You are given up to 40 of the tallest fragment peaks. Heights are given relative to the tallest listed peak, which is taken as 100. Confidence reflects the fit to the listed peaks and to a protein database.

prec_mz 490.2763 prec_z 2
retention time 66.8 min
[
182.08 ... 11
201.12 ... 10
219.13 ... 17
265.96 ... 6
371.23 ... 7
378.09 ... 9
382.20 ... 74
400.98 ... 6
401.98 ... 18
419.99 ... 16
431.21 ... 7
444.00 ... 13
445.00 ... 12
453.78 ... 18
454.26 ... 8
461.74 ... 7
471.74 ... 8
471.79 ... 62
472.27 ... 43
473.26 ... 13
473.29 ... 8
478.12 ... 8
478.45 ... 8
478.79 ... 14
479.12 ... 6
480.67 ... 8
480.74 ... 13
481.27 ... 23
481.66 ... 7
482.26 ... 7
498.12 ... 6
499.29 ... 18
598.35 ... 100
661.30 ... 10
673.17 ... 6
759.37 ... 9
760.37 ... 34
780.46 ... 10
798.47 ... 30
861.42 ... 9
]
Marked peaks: 182.08 = y1; 382.20 = y3; 481.27 = y4; 482.26 = b5-NH3; 499.29 = b5; 598.35 = b6; 780.46 = b8-H2O; 798.47 = b8
Call: AVSQIVTVY
Probability: 0.90
Calculated mass: 978.5386 Da | Explained intensity: 39% | Cleavages seen: 3 of 8 | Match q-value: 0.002 | Protein: E3 ubiquitin-protein ligase BRE1A (RNF20, Q5VTR2) | Taxon: Homo sapiens | Measured neutral mass: 978.538 Da | Order not fixed by the main ion series: A1-I5, T7-V8

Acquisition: The sample originates from Homo sapiens. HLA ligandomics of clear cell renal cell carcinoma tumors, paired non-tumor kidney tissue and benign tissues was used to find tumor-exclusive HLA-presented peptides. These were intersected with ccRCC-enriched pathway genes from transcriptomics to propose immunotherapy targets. Recorded for this sample: material: tumor tissue; clinical group: clear cell renal cell carcinoma; extract: HLA class I peptides (W6/32 immunoprecipitation). No enzymatic digestion preceded the measurement of these peptides. For these measurements the instrument was LTQ Orbitrap and fragmentation was done by CID.